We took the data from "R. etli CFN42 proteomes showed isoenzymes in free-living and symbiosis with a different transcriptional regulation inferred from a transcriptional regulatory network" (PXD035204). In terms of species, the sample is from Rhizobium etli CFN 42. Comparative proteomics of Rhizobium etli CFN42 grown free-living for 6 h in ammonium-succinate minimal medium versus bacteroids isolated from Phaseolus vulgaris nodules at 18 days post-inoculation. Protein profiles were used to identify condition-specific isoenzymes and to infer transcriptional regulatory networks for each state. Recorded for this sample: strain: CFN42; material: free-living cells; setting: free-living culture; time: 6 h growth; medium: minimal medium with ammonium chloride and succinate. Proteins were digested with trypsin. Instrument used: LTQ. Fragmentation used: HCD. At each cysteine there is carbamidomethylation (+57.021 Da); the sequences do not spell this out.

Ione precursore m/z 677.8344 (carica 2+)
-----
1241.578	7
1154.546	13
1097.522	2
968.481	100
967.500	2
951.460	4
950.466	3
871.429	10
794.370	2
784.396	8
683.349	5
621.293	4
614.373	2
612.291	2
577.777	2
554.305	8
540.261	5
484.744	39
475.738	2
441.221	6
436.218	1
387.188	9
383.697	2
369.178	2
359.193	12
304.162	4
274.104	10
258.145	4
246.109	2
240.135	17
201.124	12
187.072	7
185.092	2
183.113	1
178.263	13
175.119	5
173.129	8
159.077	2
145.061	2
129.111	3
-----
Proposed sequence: LSGEPSTQ(+0.98)LHER
Est. probability: 99%
Modifications: deamidation on Q8
Molecular formula: C56H91N17O22
Calculated monoisotopic mass: 1353.6525 Da
Explained intensity: 93%
Cleavages seen: 11 of 11
Protein's organism: Rhizobium etli
Neutral mass: 1353.654 Da
Order taken from the database: none
Fragment matches:
-----
1241.578	7 y11
1154.546	13 y10
1097.522	2 y9
968.481	100 y8
967.500	2 ?
951.460	4 y8-NH3
950.466	3 y8-H2O
871.429	10 y7
794.370	2 ?
784.396	8 y6
683.349	5 y5
621.293	4 y11²⁺
614.373	2 ?
612.291	2 y11-H2O²⁺
577.777	2 y10²⁺
554.305	8 y4
540.261	5 y9-H2O²⁺
484.744	39 y8²⁺
475.738	2 y8-H2O²⁺
441.221	6 y3
436.218	1 y7²⁺
387.188	9 b4
383.697	2 y6-H2O²⁺
369.178	2 b4-H2O
359.193	12 a4
304.162	4 y2
274.104	10 int. SGE
258.145	4 b3
246.109	2 ?
240.135	17 b3-H2O
201.124	12 b2
187.072	7 int. GE
185.092	2 int. PS
183.113	1 b2-H2O
178.263	13 ?
175.119	5 y1
173.129	8 a2
159.077	2 int. GE-CO
145.061	2 int. SG
129.111	3 ?
-----